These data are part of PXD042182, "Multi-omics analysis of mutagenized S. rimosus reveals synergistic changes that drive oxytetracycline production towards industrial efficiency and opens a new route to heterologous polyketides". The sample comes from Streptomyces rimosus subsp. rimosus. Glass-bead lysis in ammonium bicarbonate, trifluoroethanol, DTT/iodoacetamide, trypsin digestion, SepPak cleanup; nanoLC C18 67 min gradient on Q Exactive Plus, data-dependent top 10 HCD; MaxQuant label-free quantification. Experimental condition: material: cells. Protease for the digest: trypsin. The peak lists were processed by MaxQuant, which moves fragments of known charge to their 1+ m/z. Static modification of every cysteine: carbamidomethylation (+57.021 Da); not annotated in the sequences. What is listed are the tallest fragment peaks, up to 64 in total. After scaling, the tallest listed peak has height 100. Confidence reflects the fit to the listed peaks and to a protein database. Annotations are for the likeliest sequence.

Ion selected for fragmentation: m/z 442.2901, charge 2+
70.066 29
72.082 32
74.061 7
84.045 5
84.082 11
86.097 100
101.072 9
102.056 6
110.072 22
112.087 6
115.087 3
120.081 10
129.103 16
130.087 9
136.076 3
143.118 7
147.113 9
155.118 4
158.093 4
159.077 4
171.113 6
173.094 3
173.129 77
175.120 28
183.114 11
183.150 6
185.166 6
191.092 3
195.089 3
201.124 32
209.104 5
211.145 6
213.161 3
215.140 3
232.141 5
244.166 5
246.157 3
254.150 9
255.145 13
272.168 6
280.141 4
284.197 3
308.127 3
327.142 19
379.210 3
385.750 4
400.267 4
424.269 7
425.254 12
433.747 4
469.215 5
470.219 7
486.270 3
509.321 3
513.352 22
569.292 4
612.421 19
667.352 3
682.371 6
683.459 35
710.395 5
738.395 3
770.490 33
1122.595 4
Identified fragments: y1 +K = 147.113, y2 +P = 244.166, y3 +R = 400.267, y4 +L = 513.352, y5 +V = 612.421, y6 +A = 683.459, y7 +S = 770.490, y7++ = 385.750, b2 +IS = 201.124, y1-H2O = 129.103, y1-NH3 = 130.087, b2-H2O = 183.114, b3-H2O = 254.150, a2 = 173.129, internal-AV-CO = 143.118, internal-SA = 159.077, internal-AV = 171.113, internal-VL-CO = 185.166, internal-VL = 213.161, internal-AVL = 284.197, Imm-P = 70.066, Imm-V = 72.082, Imm-K-NH3 = 84.082, Imm-L/I = 86.097, Imm-R-NH3 = 112.087
Call: ISAVLRPK [0.50]; or LSAVLRPK [0.50]
The I/L forms fit the peaks equally well.